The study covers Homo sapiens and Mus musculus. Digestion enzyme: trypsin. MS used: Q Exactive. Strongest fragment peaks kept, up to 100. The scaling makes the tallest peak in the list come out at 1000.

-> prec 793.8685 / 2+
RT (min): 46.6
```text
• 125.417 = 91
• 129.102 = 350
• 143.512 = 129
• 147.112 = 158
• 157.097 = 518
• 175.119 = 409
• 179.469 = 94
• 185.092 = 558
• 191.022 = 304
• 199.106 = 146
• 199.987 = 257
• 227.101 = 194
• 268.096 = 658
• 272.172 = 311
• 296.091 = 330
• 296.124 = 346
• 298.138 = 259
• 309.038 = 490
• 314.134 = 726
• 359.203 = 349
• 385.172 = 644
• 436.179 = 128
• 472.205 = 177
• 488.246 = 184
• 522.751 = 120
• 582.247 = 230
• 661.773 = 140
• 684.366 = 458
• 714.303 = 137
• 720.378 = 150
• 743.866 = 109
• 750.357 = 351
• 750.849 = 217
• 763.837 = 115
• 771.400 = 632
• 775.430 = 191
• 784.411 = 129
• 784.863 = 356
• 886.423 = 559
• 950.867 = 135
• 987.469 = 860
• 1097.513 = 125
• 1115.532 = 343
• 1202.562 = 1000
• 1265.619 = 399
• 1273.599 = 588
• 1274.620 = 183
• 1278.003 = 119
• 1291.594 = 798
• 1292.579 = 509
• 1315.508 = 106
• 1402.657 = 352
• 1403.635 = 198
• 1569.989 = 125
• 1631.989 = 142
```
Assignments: a(2) (157.097) | y(1) (175.119) | b(2) (185.092) | internal-PE-28 (199.106) | internal-PE (227.101) | y(2) (272.172) | b(3)-18 (296.124) | internal-PEA (298.138) | b(3) (314.134) | y(3) (359.203) | b(4) (385.172) | b(5) (472.205) | y(4) (488.246) | b(6)-18 (582.247) | y(6) (684.366) | y(14)^2 (750.357) | y(7) (771.400) | prec-18^2 (784.863) | y(8) (886.423) | y(9) (987.469) | y(10)-18 (1097.513) | y(10) (1115.532) | y(11) (1202.562) | y(12) (1273.599) | y(13) (1402.657)
Sequence: SPEASQTDSPVESPR - confident, 99%
PTMs: none; Formula: C64H103N19O28; Precursor mass error: +0.3 ppm; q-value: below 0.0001; Source protein: Tight junction protein ZO-3 (TJP3, O95049); Position in protein: 319-333; Observed mass: 1585.722 Da